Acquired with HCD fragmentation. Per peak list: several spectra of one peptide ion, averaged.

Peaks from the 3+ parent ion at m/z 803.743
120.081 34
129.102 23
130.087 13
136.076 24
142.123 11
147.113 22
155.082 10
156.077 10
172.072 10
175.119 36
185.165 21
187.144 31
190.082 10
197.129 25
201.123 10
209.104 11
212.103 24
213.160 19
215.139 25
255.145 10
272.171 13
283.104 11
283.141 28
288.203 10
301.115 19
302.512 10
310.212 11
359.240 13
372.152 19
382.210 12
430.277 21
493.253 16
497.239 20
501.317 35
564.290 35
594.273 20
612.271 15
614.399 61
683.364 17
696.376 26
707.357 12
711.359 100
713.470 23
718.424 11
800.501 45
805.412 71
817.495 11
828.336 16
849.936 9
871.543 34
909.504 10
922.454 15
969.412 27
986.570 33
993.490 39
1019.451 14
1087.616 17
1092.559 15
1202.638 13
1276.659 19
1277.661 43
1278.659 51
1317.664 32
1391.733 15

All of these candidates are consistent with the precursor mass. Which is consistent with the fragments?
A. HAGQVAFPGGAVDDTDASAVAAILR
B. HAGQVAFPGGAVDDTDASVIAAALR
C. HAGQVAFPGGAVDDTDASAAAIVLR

Answer: B
Matched b and y ions per candidate: 18 for A, 21 for B and 18 for C.

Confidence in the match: 0.99
Explained peaks:
175.119	y1
288.203	y2
359.240	y3
430.277	y4
501.317	y5
614.399	y6
713.470	y7
800.501	y8
871.543	y9
986.570	y10
1087.616	y11
1202.638	y12
1317.664	y13
849.936	y18++
209.104	b2
493.253	b5
564.290	b6
711.359	b7
922.454	b10
993.490	b11
1092.559	b12
683.364	a7
155.082	int. PG
185.165	int. VI-CO
212.103	int. PGG
213.160	int. VI
283.141	int. PGGA
382.210	int. PGGAV
497.239	int. PGGAVD
120.081	immonium F